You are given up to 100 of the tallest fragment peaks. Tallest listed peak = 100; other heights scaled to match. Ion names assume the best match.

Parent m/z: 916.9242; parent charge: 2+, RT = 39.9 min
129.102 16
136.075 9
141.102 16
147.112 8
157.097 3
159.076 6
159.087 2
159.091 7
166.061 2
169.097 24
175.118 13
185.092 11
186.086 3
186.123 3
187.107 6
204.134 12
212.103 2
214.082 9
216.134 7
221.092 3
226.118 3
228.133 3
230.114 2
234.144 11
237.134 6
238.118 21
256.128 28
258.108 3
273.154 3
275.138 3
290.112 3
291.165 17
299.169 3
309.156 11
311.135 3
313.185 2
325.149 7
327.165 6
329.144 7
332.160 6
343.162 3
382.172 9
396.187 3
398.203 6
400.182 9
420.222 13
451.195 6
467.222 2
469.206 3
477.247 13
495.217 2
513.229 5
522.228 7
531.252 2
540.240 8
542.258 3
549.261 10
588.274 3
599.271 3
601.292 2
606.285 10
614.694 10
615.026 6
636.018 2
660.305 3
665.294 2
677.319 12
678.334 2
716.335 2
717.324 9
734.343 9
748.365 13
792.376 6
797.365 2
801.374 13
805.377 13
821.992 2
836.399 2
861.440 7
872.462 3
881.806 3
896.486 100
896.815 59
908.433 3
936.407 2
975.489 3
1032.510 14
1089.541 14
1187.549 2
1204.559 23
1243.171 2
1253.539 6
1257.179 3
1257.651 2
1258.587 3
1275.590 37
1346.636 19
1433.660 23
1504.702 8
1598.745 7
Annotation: 129.102 y1-H2O, 147.112 y1, 159.091 immonium W, 212.103 int. ASA-H2O, 214.082 b3-H2O, 216.134 y2-H2O, 230.114 int. ASA, 234.144 y2, 238.118 int. SPA-H2O, 256.128 int. SPA, 299.169 int. NLA, 311.135 b4-H2O, 313.185 int. LAQ, 327.165 int. PASA, 329.144 b4, 343.162 int. SSPA, 382.172 b5-H2O, 398.203 int. PASAA, 400.182 b5, 420.222 y3, 469.206 b6-H2O, 531.252 y4-H2O, 540.240 b7-H2O, 549.261 y4, 660.305 y5-NH3, 677.319 y5, 717.324 y13^2, 748.365 y6, 792.376 y15-H2O^2, 801.374 y15^2, 861.440 y7, 975.489 y8, 1032.510 y9, 1187.549 y10-NH3, 1204.559 y10, 1258.587 y11-NH3, 1275.590 y11, 1346.636 y12, 1433.660 y13, 1504.702 y14
Top candidate: GSSPASAAD(cam)GNLAQEWSK
ID confidence: medium
Not ruled out: GSSPASAADGNLAQE(cam)WSK (very low)
Same sequence; the site is what is uncertain.
Neutral mass: 1831.834 Da

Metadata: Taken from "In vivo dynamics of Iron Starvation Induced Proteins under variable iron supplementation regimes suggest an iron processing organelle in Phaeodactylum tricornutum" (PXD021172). Origin (species): Phaeodactylum tricornutum. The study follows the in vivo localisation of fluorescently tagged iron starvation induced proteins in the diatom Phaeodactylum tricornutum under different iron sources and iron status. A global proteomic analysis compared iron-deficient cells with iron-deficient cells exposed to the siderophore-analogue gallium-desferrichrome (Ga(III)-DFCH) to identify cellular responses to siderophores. Proteins were subjected to digestion with trypsin. Instrument = Q Exactive Plus.